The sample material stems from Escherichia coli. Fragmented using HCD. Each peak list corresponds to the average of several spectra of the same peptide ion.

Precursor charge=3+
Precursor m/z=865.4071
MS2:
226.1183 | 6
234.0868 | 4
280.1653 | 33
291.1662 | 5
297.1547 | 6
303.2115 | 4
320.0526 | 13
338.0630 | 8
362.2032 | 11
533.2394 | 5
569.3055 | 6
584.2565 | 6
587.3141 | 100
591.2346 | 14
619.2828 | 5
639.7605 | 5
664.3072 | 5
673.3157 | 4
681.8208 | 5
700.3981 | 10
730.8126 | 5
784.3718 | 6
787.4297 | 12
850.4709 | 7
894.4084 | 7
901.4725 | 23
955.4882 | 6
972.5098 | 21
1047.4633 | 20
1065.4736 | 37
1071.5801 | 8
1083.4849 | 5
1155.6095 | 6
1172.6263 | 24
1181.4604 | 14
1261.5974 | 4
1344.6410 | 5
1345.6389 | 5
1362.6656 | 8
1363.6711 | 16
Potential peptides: {"M[Oxidation]SQTVH[Phospho]FQGNPVTVANSIPQAGSK": "90%"}
Calculated mass: 2593.1996 Da
Intensity explained: 49%
Species: Escherichia coli
What each peak is:
- y6, 587.3141
- y12, 1172.6263
- y9, 901.4725
- y10, 972.5098
- y8, 787.4297
- y4, 362.2032
- y7, 700.3981
- y11, 1071.5801
- y6-18, 569.3055
- int(PQA), 297.1547
- int(PQ), 226.1183
- y12-17, 1155.6095
- y10-17, 955.4882
- y3, 291.1662